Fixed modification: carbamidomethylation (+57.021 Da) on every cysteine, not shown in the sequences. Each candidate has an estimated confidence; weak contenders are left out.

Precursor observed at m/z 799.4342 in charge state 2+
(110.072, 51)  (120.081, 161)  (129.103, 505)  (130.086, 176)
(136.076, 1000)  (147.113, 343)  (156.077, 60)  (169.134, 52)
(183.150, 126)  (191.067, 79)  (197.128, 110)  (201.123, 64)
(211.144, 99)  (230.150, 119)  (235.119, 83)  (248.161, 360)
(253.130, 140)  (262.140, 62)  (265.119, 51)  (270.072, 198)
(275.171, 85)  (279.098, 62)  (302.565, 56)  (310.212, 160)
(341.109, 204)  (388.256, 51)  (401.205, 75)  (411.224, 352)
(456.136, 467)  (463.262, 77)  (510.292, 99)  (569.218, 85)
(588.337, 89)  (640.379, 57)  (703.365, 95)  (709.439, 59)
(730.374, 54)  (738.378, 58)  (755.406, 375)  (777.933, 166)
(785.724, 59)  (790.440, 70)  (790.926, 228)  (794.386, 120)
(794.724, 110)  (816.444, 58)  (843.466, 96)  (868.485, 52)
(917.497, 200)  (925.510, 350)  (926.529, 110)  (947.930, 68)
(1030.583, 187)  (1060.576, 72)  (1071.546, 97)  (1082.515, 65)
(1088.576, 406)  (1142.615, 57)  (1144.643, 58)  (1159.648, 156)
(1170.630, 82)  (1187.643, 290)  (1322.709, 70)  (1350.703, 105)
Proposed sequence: (+43.01)-IRDVIDLGYVYTK, probability 0.50; alternatively other, probability 0.50
Neutral mass: 1596.854 Da
Assignments:
129.103 → a1
130.086 → y1-17
136.076 → imm Y
147.113 → y1
230.150 → y2-18
248.161 → y2
265.119 → internal-YT
411.224 → y3
463.262 → b8^2
510.292 → y4
640.379 → b5
730.374 → y6
738.378 → b6-17
755.406 → b6
790.926 → precursor-17^2
843.466 → y7
868.485 → b7
925.510 → b8
1060.576 → a9
1071.546 → b9-17
1088.576 → b9
1159.648 → a10
1170.630 → y10
1187.643 → b10
1322.709 → a11
1350.703 → b11

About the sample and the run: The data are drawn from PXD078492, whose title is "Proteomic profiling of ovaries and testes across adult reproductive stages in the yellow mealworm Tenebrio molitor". Origin (species): Tenebrio molitor. Experimental condition: material: ovary; time: 1 days post-eclosion. Peptides were produced with trypsin as the protease. Mass spectrometer Q Exactive HF, fragmentation HCD.